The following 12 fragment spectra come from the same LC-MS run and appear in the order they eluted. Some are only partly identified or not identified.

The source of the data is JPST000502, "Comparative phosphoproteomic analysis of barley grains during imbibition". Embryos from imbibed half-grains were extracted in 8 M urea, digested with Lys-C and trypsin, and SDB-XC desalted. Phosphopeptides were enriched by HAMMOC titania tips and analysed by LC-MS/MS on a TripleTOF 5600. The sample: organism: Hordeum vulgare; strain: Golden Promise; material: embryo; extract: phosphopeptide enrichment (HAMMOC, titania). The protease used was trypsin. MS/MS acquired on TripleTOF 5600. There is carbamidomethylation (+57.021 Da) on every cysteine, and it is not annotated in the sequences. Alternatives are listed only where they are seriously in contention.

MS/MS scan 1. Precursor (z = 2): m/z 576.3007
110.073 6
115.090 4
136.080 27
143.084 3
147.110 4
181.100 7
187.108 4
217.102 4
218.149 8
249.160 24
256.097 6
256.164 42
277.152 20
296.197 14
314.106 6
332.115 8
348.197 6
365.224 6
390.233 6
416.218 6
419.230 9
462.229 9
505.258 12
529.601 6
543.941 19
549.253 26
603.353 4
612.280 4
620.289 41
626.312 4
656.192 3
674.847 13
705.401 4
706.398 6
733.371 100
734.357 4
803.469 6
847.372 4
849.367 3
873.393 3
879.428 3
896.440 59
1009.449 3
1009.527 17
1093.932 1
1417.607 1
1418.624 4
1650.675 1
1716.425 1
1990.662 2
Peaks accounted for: 218.149 [y2], 462.229 [y4], 549.253 [y5], 620.289 [y6], 733.371 [y7], 896.440 [y8], 1009.527 [y9], 505.258 [y9^2+], 143.084 [b2], 256.164 [b3], 419.230 [b4], 603.353 [b6]
Peptide: AALYLASDEAK
How sure: almost certain, 99%
Bond coverage: 7 of 10

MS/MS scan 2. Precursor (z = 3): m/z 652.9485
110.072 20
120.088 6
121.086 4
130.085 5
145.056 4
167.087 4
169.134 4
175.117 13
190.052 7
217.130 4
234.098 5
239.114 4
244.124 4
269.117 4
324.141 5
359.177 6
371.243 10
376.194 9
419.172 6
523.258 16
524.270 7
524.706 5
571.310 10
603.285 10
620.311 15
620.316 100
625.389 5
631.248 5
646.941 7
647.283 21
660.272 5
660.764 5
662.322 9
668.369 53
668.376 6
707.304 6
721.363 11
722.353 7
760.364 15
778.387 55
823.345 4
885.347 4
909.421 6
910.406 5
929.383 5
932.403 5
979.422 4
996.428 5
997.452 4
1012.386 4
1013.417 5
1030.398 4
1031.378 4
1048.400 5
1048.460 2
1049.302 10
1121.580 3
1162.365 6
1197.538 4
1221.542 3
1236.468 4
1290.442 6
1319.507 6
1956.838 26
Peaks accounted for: 175.117 [y1], 376.194 [y3], 523.258 [y4], 620.316 [y5], 721.363 [y6], 778.387 [y7], 909.421 [y8], 1197.538 [y11], 929.383 [y17^2+], 1048.400 [b10], 524.706 [b10^2+], 1236.468 [b12], 603.285 [y5-NH3], 760.364 [y7-H2O], 979.422 [y9-NH3], 662.322 [b7-H3PO4], 1030.398 [b10-H2O], 1031.378 [b10-NH3], 1319.507 [b13-H2O], 646.941 [precursor-H2O^3+], 239.114 [internal TH], 110.072 [H immonium]
Peptide: VGS[Phospho]PTHTNSSMGTPFSNR
How sure: about even, 60%
Runners-up: VGSPT[Phospho]HTNSSMGTPFSNR - less likely, 25%; VGSPTHT[Phospho]NSSMGTPFSNR - less likely, 10%
Localization is not certain.

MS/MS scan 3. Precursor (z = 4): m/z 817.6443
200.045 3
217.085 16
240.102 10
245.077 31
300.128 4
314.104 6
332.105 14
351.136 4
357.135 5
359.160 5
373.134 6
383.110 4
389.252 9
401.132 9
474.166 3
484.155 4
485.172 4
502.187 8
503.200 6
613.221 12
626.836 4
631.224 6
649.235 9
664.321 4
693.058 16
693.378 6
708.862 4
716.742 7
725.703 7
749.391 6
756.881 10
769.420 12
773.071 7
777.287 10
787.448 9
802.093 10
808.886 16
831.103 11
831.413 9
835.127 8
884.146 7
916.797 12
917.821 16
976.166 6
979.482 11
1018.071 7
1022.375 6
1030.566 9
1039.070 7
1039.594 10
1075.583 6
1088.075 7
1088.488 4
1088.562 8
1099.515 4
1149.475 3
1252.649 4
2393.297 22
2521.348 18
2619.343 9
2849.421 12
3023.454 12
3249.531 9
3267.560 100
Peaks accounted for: 389.252 [y3], 1088.075 [y19^2+], 725.703 [y19^3+], 749.391 [y20^3+], 773.071 [y21^3+], 802.093 [y22^3+], 831.103 [y23^3+], 2619.343 [y24], 916.797 [y25^3+], 2849.421 [y26], 979.482 [y27^3+], 3023.454 [y28], 245.077 [b2], 332.105 [b3], 649.235 [b6], 777.287 [b7], 1022.375 [b10], 769.420 [y7-H3PO4], 1039.070 [y19-H3PO4^2+], 2393.297 [y23-H3PO4], 2521.348 [y24-H3PO4], 314.104 [b3-H2O], 401.132 [b4-H2O], 502.187 [b5-H2O], 631.224 [b6-H2O], 217.085 [a2], 3267.560 [precursor]
Peptide: DESSTEQSSAAPTGSVRPLSREKPT[Phospho]AELTR
How sure: about even, 55%
Runners-up: DESSTEQSSAAPTGS[Phospho]VRPLSREKPTAELTR - less likely, 10%; DESSTEQSSAAPTGSVRPLS[Phospho]REKPTAELTR - less likely, 5%; DESSTEQSSAAPTGSVRPLSREKPTAELT[Phospho]R - less likely, 5%; another sequence or form - less likely, 25%
Localization is not certain.

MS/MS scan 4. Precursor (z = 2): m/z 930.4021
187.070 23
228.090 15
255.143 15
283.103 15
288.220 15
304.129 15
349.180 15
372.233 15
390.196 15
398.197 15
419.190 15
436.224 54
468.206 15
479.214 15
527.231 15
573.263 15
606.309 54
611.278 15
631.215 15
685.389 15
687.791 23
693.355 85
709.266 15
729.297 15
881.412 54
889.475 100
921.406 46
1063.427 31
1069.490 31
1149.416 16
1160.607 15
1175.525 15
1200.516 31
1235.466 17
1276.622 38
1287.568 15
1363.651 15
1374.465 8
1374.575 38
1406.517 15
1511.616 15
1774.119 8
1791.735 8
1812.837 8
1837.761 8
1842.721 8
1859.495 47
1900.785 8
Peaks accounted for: 349.180 [y3], 606.309 [y6], 693.355 [y7], 889.475 [y9], 1200.516 [y12], 1287.568 [y13], 1374.575 [y14], 687.791 [y14^2+], 1511.616 [b16], 419.190 [y4-NH3], 436.224 [y9-H2O^2+], 1276.622 [y14-H3PO4], 468.206 [b5-H2O], 729.297 [b8-H2O], 1069.490 [b12-H3PO4], 1149.416 [b12-H2O], 881.412 [precursor-H3PO4^2+], 921.406 [precursor-H2O^2+], 187.070 [internal GE]
Peptide: ELGEGSSSGS[Phospho]PVSGLSSSR
How sure: more likely than not, 70%
Runners-up: ELGEGSSS[Phospho]GSPVSGLSSSR - less likely, 20%
Localization is not certain.

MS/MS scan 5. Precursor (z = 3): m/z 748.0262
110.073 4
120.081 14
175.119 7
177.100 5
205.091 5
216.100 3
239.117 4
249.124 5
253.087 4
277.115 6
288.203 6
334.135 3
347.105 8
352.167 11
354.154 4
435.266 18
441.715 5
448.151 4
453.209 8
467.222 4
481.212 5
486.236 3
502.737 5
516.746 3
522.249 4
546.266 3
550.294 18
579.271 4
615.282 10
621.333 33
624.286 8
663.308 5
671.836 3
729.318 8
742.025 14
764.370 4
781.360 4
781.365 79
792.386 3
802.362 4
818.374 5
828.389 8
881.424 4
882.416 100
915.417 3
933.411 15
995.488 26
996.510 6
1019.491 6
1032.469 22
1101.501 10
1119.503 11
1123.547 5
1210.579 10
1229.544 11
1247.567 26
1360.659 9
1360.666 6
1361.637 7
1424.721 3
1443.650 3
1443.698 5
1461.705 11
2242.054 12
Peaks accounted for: 175.119 [y1], 288.203 [y2], 435.266 [y3], 550.294 [y4], 621.333 [y5], 781.365 [y6], 882.416 [y7], 441.715 [y7^2+], 995.488 [y8], 1123.547 [y9], 1210.579 [y10], 881.424 [y15^2+], 1019.491 [y17^2+], 352.167 [b3], 481.212 [b4], 818.374 [b7], 933.411 [b8], 1032.469 [b9], 516.746 [b9^2+], 1119.503 [b10], 1247.567 [b11], 624.286 [b11^2+], 1360.659 [b12], 1461.705 [b13], 663.308 [b6-H2O], 915.417 [b8-H2O], 1101.501 [b10-H2O], 1229.544 [b11-H2O], 615.282 [b11-H2O^2+], 671.836 [b12-H2O^2+], 1443.698 [b13-H2O], 802.362 [b14-H2O^2+], 177.100 [a2], 453.209 [a4], 742.025 [precursor-H2O^3+], 2242.054 [precursor], 216.100 [internal SQ], 249.124 [internal FE-CO], 277.115 [internal FE], 448.151 [internal TCAD], 467.222 [internal EVTH], 110.073 [H immonium], 120.081 [F immonium]
Peptide: GFFEVTHDVSQLTCADFLR
How sure: almost certain, 99%
Bond coverage: 15 of 18

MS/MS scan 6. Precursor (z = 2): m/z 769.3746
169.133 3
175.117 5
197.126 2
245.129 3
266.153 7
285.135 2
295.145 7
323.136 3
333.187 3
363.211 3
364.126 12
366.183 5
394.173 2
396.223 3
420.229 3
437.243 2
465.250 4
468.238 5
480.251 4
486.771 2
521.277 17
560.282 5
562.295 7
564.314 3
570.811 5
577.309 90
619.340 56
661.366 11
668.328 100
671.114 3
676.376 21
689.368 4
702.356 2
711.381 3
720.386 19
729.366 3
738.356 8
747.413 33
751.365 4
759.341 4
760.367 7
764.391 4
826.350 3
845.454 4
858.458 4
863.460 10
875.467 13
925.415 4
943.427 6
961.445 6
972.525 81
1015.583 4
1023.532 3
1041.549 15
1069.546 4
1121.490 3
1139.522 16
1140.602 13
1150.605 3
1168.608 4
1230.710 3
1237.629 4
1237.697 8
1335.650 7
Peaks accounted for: 175.117 [y1], 333.187 [y3], 480.251 [y4], 577.309 [y5], 676.376 [y6], 747.413 [y7], 875.467 [y8], 972.525 [y9], 486.771 [y9^2+], 1139.522 [y10], 1335.650 [y12], 668.328 [y12^2+], 961.445 [b9], 245.129 [y2-NH3], 560.282 [y5-NH3], 858.458 [y8-NH3], 1041.549 [y10-H3PO4], 521.277 [y10-H3PO4^2+], 1140.602 [y11-H3PO4], 570.811 [y11-H3PO4^2+], 619.340 [y12-H3PO4^2+], 468.238 [b5-H3PO4], 764.391 [b8-H3PO4], 863.460 [b9-H3PO4], 943.427 [b9-H2O], 720.386 [precursor-H3PO4^2+], 760.367 [precursor-H2O^2+], 169.133 [internal PV-CO], 197.126 [internal PV], 364.126 [internal PVS[Phospho]], 396.223 [internal PQAV]
Peptide: TTPVS[Phospho]PQAVPFASR
How sure: almost certain, 99%
Bond coverage: 10 of 13

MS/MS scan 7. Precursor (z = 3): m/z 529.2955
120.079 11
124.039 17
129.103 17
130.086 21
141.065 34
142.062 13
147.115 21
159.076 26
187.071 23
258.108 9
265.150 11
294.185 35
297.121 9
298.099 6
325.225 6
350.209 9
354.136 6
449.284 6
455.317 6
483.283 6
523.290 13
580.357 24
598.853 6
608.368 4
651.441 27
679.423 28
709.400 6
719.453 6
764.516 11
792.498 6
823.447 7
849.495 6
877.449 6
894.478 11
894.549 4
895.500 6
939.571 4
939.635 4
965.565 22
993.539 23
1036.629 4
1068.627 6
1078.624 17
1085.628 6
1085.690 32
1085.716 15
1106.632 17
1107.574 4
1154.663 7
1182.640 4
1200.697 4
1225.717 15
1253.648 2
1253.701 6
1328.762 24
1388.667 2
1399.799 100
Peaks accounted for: 147.115 [y1], 294.185 [y2], 719.453 [y6], 1085.690 [y9], 1328.762 [y11], 1399.799 [y12], 187.071 [b2], 258.108 [b3], 129.103 [y1-H2O], 130.086 [y1-NH3], 598.853 [y10-H2O^2+], 354.136 [b4-H2O], 159.076 [a2], 523.290 [precursor-H2O^3+], 580.357 [internal PLRVN], 679.423 [internal PLRVNV], 120.079 [F immonium]
Peptide: GEANEPLRVNVLFK
How sure: highly likely, 90%
Bond coverage: 6 of 13

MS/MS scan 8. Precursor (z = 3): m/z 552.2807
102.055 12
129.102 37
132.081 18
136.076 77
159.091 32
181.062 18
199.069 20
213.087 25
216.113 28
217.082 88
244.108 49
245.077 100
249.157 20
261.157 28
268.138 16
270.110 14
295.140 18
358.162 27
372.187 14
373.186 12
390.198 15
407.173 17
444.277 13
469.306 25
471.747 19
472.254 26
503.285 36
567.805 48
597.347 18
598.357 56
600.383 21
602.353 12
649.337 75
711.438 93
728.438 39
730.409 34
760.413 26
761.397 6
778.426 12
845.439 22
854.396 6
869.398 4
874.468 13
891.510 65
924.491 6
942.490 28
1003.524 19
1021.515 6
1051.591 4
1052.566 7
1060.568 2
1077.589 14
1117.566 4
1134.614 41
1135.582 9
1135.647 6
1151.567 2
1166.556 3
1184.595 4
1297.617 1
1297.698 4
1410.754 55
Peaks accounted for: 444.277 [y4], 600.383 [y5], 728.438 [y6], 891.510 [y7], 1077.589 [y8], 1134.614 [y9], 567.805 [y9^2+], 649.337 [y10^2+], 1410.754 [y11], 245.077 [b2], 358.162 [b3], 874.468 [y7-NH3], 1060.568 [y8-NH3], 1117.566 [y9-NH3], 761.397 [y12-H2O^2+], 217.082 [a2], 216.113 [internal GW-CO], 244.108 [internal GW], 407.173 [internal YGW], 102.055 [E immonium], 136.076 [Y immonium], 159.091 [W immonium]
Peptide: DELYGWYQRPSKL
How sure: almost certain, 99%
Bond coverage: 8 of 12
Likely also present: AGVKLEIPDGAVLENK, 3+, precursor 551.65. Ions: 261.157 [y2], 390.198 [y3], 503.285 [y4], 598.357 [b6], 602.353 [y5], 711.438 [b7], 730.409 [y7], 845.439 [y8], 942.490 [y9], 1297.698 [y12]

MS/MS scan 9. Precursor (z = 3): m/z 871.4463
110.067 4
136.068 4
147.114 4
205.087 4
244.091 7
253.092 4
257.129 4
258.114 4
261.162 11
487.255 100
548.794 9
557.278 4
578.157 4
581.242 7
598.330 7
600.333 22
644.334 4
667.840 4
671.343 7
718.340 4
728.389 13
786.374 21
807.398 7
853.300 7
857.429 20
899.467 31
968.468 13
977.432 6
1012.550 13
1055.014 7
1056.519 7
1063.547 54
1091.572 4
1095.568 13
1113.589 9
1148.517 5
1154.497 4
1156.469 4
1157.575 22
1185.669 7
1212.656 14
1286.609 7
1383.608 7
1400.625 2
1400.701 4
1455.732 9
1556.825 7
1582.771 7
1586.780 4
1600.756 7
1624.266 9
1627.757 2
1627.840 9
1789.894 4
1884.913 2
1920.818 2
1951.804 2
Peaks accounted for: 147.114 [y1], 487.255 [y4], 600.333 [y5], 728.389 [y6], 857.429 [y7], 1056.519 [y9], 1157.575 [y10], 1286.609 [y11], 1600.756 [y14], 671.343 [b6], 786.374 [b7], 899.467 [b8], 1012.550 [b9], 1113.589 [b10], 1212.656 [b11], 1455.732 [b13], 1627.840 [b15], 1884.913 [b17], 1063.547 [b19^2+], 968.468 [y8-NH3], 1582.771 [y14-H2O], 1095.568 [b10-H2O], 548.794 [b10-NH3^2+], 598.330 [b11-NH3^2+], 1055.014 [b19-NH3^2+], 244.091 [internal NE]
Peptide: REGSQLDLLTVNETAQEQLPENK
How sure: almost certain, 99%
Bond coverage: 15 of 22

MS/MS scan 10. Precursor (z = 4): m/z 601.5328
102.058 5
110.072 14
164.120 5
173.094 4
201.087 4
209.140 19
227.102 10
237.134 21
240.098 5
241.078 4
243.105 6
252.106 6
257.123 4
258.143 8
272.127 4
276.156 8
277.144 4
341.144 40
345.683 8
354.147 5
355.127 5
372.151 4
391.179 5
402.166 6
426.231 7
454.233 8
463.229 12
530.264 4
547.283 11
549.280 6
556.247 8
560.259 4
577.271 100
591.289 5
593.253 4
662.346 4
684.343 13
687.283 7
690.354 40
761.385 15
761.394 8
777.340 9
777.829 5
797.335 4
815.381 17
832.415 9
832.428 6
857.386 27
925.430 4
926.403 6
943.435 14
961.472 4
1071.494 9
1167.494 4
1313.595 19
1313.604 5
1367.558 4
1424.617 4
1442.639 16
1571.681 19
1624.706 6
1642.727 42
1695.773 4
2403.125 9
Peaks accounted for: 276.156 [y2], 391.179 [y3], 547.283 [y4], 684.343 [y5], 815.381 [y6], 943.435 [y7], 1071.494 [y8], 1313.604 [y11], 1442.639 [y12], 1571.681 [y13], 1642.727 [y14], 857.386 [y15^2+], 237.134 [b2], 463.229 [b4], 577.271 [b5], 690.354 [b6], 345.683 [b6^2+], 761.394 [b7], 832.428 [b8], 961.472 [b9], 258.143 [y2-H2O], 530.264 [y4-NH3], 925.430 [y7-H2O], 926.403 [y7-NH3], 1424.617 [y12-H2O], 777.340 [y13-H2O^2+], 777.829 [y13-NH3^2+], 1624.706 [y14-H2O], 1695.773 [y15-H2O], 209.140 [a2], 549.280 [a5], 201.087 [internal AE], 227.102 [internal PE], 257.123 [internal QQ], 341.144 [internal PEN], 372.151 [internal EGGQ], 454.233 [internal PENI], 110.072 [H immonium]
Peptide: HVPENIAAEEGGQQQMHRDEK
How sure: almost certain, 99%
Bond coverage: 15 of 20

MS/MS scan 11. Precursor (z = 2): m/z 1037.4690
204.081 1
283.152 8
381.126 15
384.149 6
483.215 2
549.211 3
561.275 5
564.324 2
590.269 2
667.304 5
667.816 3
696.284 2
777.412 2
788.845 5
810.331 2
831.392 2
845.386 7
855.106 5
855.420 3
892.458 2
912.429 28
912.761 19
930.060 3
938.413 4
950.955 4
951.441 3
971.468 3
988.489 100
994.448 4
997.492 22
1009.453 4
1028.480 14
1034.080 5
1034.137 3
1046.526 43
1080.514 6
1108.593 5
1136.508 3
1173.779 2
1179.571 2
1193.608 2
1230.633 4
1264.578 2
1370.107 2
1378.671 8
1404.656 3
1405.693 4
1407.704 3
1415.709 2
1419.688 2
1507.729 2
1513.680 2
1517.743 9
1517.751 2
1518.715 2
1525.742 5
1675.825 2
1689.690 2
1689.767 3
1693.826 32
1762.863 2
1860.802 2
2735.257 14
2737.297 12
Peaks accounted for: 561.275 [y5], 1009.453 [y9], 1080.514 [y10], 1193.608 [y11], 1378.671 [y13], 1525.742 [y14], 1693.826 [y16], 1860.802 [y17], 381.126 [b3], 549.211 [b5], 696.284 [b6], 810.331 [b7], 994.448 [b9], 1136.508 [b11], 1513.680 [b14], 1507.729 [y14-H2O], 1675.825 [y16-H2O], 1762.863 [y17-H3PO4], 283.152 [b3-H3PO4], 1415.709 [b14-H3PO4], 988.489 [precursor-H3PO4^2+], 1028.480 [precursor-H2O^2+]
Peptide: GRS[Phospho]PAFNALAATFENSNAR
How sure: highly likely, 90%
Bond coverage: 10 of 18

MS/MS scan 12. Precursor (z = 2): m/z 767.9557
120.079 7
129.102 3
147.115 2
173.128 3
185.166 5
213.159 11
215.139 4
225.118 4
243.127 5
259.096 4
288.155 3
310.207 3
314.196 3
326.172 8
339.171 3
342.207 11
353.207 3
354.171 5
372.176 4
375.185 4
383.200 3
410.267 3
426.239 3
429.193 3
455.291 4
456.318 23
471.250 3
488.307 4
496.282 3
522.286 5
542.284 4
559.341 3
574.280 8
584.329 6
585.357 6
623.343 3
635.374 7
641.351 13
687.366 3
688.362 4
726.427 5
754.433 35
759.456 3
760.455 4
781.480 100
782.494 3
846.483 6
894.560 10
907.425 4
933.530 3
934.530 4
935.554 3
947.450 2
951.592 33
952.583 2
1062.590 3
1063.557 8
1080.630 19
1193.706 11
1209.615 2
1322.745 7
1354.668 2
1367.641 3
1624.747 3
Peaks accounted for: 147.115 [y1], 456.318 [y4], 585.357 [y5], 781.480 [y7], 894.560 [y8], 951.592 [y9], 1080.630 [y10], 1193.706 [y11], 1322.745 [y12], 213.159 [b2], 342.207 [b3], 455.291 [b4], 584.329 [b5], 641.351 [b6], 754.433 [b7], 129.102 [y1-H2O], 623.343 [b6-H2O], 185.166 [a2], 759.456 [precursor-NH3^2+], 326.172 [internal PVE], 372.176 [internal ELE], 635.374 [internal PVEPVL]
Peptide: VLELEGIPVEPVLK
How sure: almost certain, 99%
Bond coverage: 9 of 13